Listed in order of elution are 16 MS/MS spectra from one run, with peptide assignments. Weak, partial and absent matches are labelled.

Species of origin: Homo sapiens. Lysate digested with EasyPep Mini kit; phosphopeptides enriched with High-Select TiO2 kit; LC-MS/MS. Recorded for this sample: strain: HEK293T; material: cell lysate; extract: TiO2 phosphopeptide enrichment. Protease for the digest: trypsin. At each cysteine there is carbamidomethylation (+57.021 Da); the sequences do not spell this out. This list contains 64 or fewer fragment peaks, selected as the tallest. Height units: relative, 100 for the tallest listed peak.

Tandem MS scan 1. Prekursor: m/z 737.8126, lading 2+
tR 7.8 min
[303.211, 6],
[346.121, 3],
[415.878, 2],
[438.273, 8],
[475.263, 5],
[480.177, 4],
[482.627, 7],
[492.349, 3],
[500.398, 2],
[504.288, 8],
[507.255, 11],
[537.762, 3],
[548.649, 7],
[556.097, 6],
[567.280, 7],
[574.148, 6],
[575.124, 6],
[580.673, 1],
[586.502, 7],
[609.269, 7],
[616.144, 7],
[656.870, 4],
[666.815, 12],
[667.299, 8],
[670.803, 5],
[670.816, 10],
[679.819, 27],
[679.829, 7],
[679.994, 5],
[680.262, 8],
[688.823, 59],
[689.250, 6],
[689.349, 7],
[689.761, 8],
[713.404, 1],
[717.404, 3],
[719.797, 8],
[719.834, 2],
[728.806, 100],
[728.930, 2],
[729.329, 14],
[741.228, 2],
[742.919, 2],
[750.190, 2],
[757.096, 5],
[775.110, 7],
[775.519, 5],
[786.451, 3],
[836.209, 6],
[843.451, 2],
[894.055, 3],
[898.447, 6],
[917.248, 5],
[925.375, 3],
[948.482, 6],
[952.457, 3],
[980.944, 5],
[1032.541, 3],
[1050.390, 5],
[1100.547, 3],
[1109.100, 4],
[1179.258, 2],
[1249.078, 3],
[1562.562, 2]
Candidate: EEST(ph)SSGNVSNRK
ID confidence: 0.60
Not ruled out: EES(ph)TSSGNVSNRK [0.25]
Localization is not certain.
Source protein: Transcription elongation factor A protein 1 (TCEA1, P23193)
Peak annotations (top candidate): y2 at 303.211; b3 at 346.121; y4 at 504.288; precursor-H3PO4++ at 688.823; y6 at 717.404; precursor-H2O++ at 728.806; y8-H2O at 843.451; y9 at 948.482

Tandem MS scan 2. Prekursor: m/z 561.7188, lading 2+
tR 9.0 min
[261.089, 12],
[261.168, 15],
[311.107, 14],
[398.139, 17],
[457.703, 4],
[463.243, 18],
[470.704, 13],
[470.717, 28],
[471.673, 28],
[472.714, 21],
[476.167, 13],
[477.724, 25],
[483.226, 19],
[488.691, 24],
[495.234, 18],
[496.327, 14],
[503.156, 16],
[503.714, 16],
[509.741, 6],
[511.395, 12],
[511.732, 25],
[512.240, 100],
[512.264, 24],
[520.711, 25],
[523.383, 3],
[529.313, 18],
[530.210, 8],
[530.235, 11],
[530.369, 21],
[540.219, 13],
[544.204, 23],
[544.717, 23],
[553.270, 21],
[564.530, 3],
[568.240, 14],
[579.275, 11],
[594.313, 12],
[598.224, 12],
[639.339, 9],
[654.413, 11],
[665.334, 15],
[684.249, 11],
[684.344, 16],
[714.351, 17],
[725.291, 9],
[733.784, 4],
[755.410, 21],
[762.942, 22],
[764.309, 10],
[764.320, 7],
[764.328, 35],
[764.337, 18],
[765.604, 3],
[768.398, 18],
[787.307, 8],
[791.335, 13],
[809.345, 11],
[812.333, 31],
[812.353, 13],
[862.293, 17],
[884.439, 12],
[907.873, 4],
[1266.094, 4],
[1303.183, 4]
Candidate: YM(ox)SGQTS(ph)PR
ID confidence: 0.80
Not ruled out: YM(ox)SGQT(ph)SPR [0.10]
Localization is not certain.
Source protein: Rab5 GDP/GTP exchange factor (RABGEF1, Q9UJ41)
Peak annotations (top candidate): b2 at 311.107; b3 at 398.139; y8-NH3++ at 471.673; y4 at 540.219; y7-H3PO4 at 714.351; y7 at 812.333

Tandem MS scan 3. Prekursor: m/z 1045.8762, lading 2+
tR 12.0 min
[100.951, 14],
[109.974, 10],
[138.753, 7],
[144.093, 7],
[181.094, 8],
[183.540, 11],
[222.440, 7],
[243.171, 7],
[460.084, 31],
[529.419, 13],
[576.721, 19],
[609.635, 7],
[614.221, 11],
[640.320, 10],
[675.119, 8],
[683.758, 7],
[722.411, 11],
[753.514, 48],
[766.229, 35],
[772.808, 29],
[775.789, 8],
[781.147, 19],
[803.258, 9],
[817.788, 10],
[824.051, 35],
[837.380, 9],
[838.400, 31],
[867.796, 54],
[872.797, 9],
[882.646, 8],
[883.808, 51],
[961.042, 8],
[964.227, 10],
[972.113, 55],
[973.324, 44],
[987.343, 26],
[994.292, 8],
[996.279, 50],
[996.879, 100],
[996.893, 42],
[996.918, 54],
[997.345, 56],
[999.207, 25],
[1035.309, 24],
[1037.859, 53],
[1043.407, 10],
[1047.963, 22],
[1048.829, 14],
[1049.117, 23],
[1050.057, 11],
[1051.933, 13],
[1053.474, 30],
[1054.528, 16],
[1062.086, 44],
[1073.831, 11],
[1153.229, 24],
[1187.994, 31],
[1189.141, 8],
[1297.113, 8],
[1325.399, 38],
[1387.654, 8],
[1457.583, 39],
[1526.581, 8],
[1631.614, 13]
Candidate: S(ph)YESSEDCSEAAGS(ph)PARK
ID confidence: 0.75
Not ruled out: SY(ph)ESSEDCSEAAGS(ph)PARK [0.05]; S(ph)YESSEDCS(ph)EAAGSPARK [0.05]
Localization is not certain.
Source protein: RNA demethylase ALKBH5 (ALKBH5, Q6P6C2)
Peak annotations (top candidate): y14++ at 772.808; precursor-H3PO4++ at 996.879; y10 at 1053.474; b11 at 1325.399; y13 at 1457.583; y14-H2O at 1526.581; y15 at 1631.614

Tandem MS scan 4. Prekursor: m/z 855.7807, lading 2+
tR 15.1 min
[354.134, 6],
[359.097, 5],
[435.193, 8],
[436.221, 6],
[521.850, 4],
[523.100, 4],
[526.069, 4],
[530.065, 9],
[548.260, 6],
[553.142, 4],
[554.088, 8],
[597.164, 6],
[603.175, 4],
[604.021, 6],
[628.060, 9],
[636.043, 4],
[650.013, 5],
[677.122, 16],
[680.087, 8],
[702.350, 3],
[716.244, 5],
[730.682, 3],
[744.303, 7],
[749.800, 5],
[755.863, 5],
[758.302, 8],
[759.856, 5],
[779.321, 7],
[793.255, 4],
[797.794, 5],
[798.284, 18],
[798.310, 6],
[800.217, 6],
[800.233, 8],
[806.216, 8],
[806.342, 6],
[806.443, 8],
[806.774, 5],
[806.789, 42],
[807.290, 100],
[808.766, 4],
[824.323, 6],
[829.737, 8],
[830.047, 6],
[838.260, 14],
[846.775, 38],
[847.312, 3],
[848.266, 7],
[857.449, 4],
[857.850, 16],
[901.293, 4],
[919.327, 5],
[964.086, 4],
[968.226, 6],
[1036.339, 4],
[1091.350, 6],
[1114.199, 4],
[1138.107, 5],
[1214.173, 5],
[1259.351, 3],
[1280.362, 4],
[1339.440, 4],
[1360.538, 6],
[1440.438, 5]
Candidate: DHTVS(ph)GDEDY(ph)CPR
ID confidence: 0.55
Not ruled out: DHT(ph)VSGDEDY(ph)CPR [0.05]
Localization is not certain.
Peak annotations (top candidate): b4-H2O at 435.193; precursor-H3PO4++ at 806.789; precursor-H2O++ at 846.775; y6-H2O at 901.293; b9 at 1036.339; y8 at 1091.350; y11-H2O at 1440.438

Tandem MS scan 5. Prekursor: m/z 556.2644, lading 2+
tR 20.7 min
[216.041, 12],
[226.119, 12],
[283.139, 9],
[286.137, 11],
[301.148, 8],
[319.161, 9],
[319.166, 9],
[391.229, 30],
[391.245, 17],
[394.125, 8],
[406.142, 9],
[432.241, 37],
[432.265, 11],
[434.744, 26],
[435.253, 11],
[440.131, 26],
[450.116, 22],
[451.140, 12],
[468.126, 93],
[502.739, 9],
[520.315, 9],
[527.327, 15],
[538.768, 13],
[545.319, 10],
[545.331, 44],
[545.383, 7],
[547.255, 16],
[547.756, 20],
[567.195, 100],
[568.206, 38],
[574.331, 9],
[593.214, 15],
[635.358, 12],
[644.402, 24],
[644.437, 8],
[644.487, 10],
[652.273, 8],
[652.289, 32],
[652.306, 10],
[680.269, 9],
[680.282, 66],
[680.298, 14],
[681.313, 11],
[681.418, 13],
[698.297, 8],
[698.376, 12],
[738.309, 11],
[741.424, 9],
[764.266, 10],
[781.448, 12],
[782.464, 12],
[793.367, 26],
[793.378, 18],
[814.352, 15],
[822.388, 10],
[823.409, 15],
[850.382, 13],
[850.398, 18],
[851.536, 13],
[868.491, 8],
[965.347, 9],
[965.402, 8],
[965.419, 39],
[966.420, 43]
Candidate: Y(ph)SHVILGDK
ID confidence: 0.99
Not ruled out: nothing close
Modified residues: phosphorylation on Y1; Mass error: +2.9 ppm; Source protein: MAX gene-associated protein (MGA, Q8IWI9)
Peak annotations: a1 at 216.041; internal-LGD at 286.137; y3-H2O at 301.148; y3 at 319.161; y7++ at 391.229; y4 at 432.241; y8++ at 434.744; a3 at 440.131; b3-H2O at 450.116; b3 at 468.126; y5-H2O at 527.327; y5 at 545.331; precursor-H2O++ at 547.255; precursor-NH3++ at 547.756; b4 at 567.195; y6 at 644.402; a5 at 652.289; b5 at 680.282; y7 at 781.448; b6 at 793.367; a7 at 822.388; b7 at 850.382; y8 at 868.491; b8 at 965.419; b8 iso1 at 966.420

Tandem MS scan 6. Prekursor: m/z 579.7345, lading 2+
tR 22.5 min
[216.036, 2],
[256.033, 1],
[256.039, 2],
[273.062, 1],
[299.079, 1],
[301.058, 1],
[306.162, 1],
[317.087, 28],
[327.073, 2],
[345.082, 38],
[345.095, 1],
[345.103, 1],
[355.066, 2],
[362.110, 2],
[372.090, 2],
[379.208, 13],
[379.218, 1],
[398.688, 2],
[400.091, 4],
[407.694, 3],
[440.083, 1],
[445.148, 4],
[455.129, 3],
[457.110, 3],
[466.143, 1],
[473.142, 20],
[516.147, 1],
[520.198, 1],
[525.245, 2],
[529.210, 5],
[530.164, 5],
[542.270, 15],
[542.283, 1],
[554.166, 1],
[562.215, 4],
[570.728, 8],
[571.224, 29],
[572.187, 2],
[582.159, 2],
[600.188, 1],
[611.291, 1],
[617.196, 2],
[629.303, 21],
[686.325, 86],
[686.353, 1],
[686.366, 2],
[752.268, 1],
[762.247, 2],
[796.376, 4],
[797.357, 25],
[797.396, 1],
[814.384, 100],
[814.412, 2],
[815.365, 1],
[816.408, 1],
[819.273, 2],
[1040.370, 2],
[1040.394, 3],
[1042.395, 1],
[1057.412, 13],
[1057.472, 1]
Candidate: TY(ph)QGSYGFR
ID confidence: 0.99
Not ruled out: nothing close
Modified residues: phosphorylation on Y2; Mass error: +0.1 ppm; Source protein: Cellular tumor antigen p53 (TP53, P04637)
Peak annotations: a2 at 317.087; b2-H2O at 327.073; b2 at 345.082; y3 at 379.208; y7-H2O++ at 398.688; y7++ at 407.694; a3 at 445.148; b3-H2O at 455.129; b3 at 473.142; internal-Y(ph)QGS at 516.147; y4-NH3 at 525.245; y8++ at 529.210; b4 at 530.164; y4 at 542.270; precursor-H2O++ at 570.728; precursor-NH3++ at 571.224; y5-H2O at 611.291; b5 at 617.196; y5 at 629.303; y6 at 686.325; b6-H2O at 762.247; y7-H2O at 796.376; y7-NH3 at 797.357; y7 at 814.384; b7-H2O at 819.273; y8-NH3 at 1040.394; y8 at 1057.412

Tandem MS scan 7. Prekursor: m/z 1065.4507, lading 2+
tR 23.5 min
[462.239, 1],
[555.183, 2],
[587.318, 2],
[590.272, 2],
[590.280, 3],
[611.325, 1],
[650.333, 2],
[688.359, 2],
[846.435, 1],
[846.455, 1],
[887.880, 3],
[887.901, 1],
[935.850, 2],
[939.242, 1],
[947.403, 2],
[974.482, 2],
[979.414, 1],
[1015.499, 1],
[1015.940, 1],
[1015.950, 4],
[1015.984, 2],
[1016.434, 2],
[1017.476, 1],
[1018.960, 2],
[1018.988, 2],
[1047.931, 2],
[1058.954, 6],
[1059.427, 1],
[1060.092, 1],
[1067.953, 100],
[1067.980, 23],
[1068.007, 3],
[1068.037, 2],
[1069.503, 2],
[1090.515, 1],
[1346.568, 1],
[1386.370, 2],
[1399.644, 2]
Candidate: DGS(ph)KSEDELDQASTPTDVR
ID confidence: 0.45
Not ruled out: DGSKS(ph)EDELDQASTPTDVR [0.40]
Localization is not certain.
Source protein: G1/S-specific cyclin-D2 (CCND2, P30279)
Peak annotations (top candidate): b5 at 555.183; y5 at 587.318; y6 at 688.359; y8 at 846.435; y9 at 974.482; y17++ at 979.414

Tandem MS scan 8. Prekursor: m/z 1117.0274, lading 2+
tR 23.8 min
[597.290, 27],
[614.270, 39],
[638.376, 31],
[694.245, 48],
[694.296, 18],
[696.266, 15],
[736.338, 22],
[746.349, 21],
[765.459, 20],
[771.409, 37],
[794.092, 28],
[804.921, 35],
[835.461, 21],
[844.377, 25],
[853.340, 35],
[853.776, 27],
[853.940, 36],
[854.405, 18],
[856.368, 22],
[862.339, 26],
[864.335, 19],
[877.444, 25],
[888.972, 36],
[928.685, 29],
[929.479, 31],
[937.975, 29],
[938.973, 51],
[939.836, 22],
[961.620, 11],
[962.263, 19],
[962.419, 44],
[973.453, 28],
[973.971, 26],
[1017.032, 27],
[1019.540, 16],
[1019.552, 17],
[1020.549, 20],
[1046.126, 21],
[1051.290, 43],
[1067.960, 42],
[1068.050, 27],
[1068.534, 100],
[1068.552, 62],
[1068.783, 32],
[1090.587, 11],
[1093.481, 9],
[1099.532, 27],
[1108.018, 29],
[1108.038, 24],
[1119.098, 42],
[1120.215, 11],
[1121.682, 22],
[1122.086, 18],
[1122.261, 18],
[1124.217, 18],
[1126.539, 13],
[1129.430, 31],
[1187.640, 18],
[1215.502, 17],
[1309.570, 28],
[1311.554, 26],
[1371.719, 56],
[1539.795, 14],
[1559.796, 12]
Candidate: ESAAPAS(ph)PAPSPAPSPTPAPPQK
ID confidence: 0.90
Not ruled out: nothing close
Modified residues: phosphorylation on S7; Mass error: -2.7 ppm; Source protein: MAP7 domain-containing protein 1 (MAP7D1, Q3KQU3)
Peak annotations: b7 at 694.245; y17-H3PO4++ at 804.921; y8 at 835.461; b9 at 862.339; y19-H3PO4++ at 888.972; y10 at 1019.552; y10 iso1 at 1020.549; precursor-H3PO4++ at 1068.050; precursor-H3PO4++ iso1 at 1068.552; y11 at 1090.587; precursor-H2O++ at 1108.018; y12 at 1187.640; b14 at 1311.554; y14 at 1371.719; y16 at 1539.795

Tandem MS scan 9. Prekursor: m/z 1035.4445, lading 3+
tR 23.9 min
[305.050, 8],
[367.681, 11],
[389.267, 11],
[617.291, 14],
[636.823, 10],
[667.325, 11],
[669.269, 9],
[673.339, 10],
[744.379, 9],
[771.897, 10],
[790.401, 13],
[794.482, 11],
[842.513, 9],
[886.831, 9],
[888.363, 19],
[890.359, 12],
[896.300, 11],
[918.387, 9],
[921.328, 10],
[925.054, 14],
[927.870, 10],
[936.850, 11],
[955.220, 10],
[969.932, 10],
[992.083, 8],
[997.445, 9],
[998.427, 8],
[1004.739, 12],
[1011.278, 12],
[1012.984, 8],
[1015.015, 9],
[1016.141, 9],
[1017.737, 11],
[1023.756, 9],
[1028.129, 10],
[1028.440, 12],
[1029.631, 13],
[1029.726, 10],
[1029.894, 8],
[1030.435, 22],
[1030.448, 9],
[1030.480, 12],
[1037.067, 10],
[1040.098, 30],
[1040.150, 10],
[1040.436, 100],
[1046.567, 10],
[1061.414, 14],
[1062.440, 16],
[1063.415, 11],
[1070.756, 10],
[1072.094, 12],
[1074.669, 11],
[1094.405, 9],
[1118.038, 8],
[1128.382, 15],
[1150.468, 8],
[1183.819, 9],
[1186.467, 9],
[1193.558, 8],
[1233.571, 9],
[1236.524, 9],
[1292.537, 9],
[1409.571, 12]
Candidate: EQDNSES(ph)PNGRTS(ph)PLVSQNNEQGSTLR
ID confidence: 0.30
Not ruled out: EQDNS(ph)ESPNGRTS(ph)PLVSQNNEQGSTLR [0.20]
Localization is not certain.
Peak annotations (top candidate): y11++ at 617.291; y14++ at 771.897; y7 at 790.401; b15++ at 886.831; y20++ at 1118.038; y11 at 1233.571

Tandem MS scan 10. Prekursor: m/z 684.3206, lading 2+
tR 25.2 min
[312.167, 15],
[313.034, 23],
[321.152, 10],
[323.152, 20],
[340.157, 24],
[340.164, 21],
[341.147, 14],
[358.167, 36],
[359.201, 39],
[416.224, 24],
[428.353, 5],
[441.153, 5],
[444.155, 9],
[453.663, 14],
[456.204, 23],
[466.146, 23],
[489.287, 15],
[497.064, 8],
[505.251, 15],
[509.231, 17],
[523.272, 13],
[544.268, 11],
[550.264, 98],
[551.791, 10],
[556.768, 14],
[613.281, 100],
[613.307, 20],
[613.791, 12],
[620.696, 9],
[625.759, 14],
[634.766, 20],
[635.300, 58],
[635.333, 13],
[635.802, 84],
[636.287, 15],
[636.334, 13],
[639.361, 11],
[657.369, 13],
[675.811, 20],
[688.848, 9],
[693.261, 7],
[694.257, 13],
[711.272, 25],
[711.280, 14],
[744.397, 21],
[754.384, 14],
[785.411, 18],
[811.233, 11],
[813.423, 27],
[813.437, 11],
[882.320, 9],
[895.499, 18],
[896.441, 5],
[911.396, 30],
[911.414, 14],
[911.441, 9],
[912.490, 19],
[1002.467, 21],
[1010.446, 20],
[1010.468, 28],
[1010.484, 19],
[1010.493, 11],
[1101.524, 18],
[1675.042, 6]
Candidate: NGSVVSLQS(ph)PGSR
ID confidence: 0.98
Not ruled out: nothing close
Modified residues: phosphorylation on S9; Mass error: +1.8 ppm; Source protein: DNA-binding protein RFX7 (RFX7, Q2KHR2)
Peak annotations: b4-H2O at 340.164; b4-NH3 at 341.147; b4 at 358.167; y4 at 416.224; y8++ at 456.204; b6 at 544.268; y6-H3PO4 at 613.307; precursor-H3PO4++ at 635.333; b7 at 657.369; precursor-NH3++ at 675.811; y6-H2O at 693.261; y6-NH3 at 694.257; y6 at 711.280; b8 at 785.411; y8-H3PO4 at 813.423; y8 at 911.396; y9-H3PO4 at 912.490; y9 at 1010.468

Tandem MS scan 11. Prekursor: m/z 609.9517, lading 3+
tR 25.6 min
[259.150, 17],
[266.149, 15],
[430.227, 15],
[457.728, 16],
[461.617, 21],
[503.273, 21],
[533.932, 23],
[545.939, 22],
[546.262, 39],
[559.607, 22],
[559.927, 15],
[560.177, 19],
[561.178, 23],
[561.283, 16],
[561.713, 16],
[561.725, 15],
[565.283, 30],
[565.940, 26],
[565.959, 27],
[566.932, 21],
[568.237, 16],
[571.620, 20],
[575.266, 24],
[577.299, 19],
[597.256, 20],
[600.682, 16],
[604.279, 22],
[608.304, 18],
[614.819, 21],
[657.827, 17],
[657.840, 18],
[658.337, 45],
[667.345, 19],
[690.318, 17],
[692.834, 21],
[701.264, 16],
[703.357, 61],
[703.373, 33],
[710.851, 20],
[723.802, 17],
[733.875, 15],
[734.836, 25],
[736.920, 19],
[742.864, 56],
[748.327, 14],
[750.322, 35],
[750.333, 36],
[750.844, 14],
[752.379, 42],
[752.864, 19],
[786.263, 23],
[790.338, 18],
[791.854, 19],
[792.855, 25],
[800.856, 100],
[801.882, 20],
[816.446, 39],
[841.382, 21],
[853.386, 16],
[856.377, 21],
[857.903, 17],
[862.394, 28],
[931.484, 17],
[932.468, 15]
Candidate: NLTSSS(ph)LNDISDKPEK
ID confidence: 0.50
Not ruled out: NLTSS(ph)SLNDISDKPEK [0.35]
Localization is not certain.
Source protein: Electrogenic sodium bicarbonate cotransporter 1 (SLC4A4, Q9Y6R1)
Peak annotations (top candidate): y8-NH3++ at 457.728; precursor-H3PO4+++ at 577.299; precursor-NH3+++ at 604.279; y12-H3PO4++ at 657.827; y6 at 703.357; y13++ at 750.333; y14-H2O++ at 791.854; y14++ at 800.856; y7 at 816.446; b15++ at 841.382; y8 at 931.484

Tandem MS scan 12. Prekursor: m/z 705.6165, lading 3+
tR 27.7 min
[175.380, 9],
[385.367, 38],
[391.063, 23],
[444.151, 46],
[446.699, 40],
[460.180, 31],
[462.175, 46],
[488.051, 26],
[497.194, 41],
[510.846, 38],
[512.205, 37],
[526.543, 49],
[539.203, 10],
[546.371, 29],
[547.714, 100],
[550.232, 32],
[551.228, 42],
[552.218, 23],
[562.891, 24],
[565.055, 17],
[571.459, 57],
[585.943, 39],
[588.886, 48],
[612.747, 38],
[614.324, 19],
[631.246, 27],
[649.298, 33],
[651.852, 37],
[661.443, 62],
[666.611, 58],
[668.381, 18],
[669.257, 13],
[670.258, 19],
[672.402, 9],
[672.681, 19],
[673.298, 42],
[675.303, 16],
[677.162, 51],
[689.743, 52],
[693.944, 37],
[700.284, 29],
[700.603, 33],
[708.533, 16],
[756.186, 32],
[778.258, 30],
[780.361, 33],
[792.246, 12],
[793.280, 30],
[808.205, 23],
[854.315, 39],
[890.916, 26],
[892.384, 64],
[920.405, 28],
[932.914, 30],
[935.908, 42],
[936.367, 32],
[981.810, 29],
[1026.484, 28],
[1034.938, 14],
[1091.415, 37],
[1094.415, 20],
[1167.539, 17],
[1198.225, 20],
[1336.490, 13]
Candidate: DPARDPQY(ph)AENEVDEMR
ID confidence: 0.90
Not ruled out: nothing close
Modified residues: phosphorylation on Y8; Mass error: -6.4 ppm; Source protein: Cytoplasmic dynein 2 light intermediate chain 1 (DYNC2LI1, Q8TCX1)
Peak annotations: y7++ at 446.699; b8++ at 512.205; b9-NH3++ at 539.203; b9++ at 547.714; y4 at 550.232; y5 at 649.298; b11++ at 669.257; b7 at 780.361; y7 at 892.384; b9 at 1094.415

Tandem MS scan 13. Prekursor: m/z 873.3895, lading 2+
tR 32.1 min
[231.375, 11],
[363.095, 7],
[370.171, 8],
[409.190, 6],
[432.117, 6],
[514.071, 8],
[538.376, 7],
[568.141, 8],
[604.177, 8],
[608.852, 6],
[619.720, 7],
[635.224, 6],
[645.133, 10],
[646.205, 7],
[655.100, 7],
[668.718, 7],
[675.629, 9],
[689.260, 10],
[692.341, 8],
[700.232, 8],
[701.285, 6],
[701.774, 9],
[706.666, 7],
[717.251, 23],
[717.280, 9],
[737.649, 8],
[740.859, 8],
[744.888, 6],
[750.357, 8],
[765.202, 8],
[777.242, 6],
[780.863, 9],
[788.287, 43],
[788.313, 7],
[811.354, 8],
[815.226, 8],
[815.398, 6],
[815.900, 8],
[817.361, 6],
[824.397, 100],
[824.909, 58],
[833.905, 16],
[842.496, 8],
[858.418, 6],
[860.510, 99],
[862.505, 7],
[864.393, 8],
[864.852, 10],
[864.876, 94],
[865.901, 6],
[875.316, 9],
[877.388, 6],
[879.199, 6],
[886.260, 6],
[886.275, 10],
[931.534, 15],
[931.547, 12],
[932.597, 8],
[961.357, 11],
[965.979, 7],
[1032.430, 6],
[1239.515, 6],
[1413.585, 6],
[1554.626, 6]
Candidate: CSDS(ph)DGLAPPQHLIR
ID confidence: 0.90
Not ruled out: nothing close
Modified residues: phosphorylation on S4; Mass error: +2.3 ppm; Source protein: Cellular tumor antigen p53 (TP53, P04637)
Peak annotations: b3 at 363.095; b4-H3PO4 at 432.117; b6-H3PO4 at 604.177; y11++ at 608.852; b5 at 645.133; y12++ at 692.341; b7-H3PO4 at 717.251; y13-H2O++ at 740.859; b8-H3PO4 at 788.287; b7 at 815.226; precursor-H3PO4++ at 824.397; y7 at 860.510; precursor-H2O++ at 864.393; precursor-NH3++ at 864.876; b8 at 886.260; y8 at 931.547; b14-NH3 at 1554.626

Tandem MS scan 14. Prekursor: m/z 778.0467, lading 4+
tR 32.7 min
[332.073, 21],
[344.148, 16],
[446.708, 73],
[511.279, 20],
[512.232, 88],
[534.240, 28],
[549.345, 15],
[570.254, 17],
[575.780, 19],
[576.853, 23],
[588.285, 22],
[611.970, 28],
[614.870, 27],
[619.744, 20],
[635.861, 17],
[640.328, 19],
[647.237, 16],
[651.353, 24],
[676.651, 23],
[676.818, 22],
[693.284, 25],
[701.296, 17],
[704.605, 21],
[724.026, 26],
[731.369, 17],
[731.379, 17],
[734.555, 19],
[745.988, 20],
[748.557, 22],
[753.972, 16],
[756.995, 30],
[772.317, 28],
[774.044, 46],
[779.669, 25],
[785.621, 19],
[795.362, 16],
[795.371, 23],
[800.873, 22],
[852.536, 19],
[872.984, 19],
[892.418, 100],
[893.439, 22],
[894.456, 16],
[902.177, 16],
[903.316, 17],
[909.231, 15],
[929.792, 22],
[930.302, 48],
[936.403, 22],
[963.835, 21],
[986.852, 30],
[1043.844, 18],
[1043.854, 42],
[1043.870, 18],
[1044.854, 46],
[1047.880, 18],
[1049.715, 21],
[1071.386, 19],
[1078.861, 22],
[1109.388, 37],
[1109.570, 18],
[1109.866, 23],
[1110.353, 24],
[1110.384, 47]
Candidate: DHNSEDEDEDKY(ph)ADDIDMPGQNFDSK
ID confidence: 0.55
Not ruled out: nothing close
Peak annotations: internal-DDI at 344.148; y8++ at 446.708; y9++ at 512.232; y7 at 795.362; y8 at 892.418; b15++ at 929.792; b15++ iso1 at 930.302; b17++ at 1043.854; b18++ at 1109.388

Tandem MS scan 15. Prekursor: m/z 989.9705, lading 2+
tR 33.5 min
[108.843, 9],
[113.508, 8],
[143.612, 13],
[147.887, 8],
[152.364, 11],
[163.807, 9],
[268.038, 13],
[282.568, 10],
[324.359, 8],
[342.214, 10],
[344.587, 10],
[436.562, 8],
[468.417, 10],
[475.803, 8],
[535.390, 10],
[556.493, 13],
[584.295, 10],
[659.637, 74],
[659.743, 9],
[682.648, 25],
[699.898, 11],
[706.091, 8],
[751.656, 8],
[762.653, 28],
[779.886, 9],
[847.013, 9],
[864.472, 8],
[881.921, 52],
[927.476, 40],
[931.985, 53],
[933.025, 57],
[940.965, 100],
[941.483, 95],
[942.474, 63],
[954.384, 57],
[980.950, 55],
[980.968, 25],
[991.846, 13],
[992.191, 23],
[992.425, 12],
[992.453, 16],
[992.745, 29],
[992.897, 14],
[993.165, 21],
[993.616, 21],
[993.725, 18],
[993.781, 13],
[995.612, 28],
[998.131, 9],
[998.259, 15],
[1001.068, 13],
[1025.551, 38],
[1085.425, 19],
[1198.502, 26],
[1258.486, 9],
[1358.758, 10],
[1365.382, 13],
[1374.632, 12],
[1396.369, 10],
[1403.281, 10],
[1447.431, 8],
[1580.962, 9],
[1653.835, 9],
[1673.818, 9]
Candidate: SERPPTILMTEEPSS(ph)PK
ID confidence: 0.45
Not ruled out: SERPPTILMTEEPS(ph)SPK [0.30]; SERPPTILMT(ph)EEPSSPK [0.05]
Localization is not certain.
Peak annotations (top candidate): y15++ at 881.921; precursor-H3PO4++ at 940.965; y8 at 954.384; precursor-H2O++ at 980.950; b9 at 1025.551; y9 at 1085.425; y10 at 1198.502

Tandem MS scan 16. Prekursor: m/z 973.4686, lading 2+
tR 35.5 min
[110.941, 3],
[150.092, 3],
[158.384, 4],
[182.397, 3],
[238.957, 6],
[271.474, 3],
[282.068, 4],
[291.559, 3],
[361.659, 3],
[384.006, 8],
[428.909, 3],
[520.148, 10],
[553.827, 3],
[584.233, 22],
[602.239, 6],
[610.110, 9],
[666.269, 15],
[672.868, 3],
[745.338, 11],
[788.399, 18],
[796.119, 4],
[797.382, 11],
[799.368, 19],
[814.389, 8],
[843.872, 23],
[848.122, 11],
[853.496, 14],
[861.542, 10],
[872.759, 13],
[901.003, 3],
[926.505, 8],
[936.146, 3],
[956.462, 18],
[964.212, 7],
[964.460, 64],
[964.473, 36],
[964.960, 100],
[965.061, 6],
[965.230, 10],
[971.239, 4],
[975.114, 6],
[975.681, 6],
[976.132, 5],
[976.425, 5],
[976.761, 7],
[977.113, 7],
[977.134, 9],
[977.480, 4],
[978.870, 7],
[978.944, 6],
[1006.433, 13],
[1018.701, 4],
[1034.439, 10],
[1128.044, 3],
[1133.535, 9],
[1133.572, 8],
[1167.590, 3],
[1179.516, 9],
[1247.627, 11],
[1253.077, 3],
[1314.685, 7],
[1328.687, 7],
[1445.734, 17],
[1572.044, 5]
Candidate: EDQQTVLKPQFY(ph)EIK
ID confidence: 0.90
Not ruled out: nothing close
Modified residues: phosphorylation on Y12; Mass error: -0.4 ppm; Source protein: Nucleolar protein 10 (NOL10, Q9BSC4)
Peak annotations: internal-FY(ph)E at 520.148; b5-H2O at 584.233; b5 at 602.239; b7 at 814.389; b13++ at 843.872; precursor-H2O++ at 964.460; precursor-NH3++ at 964.960; b10 at 1167.590; y11 at 1445.734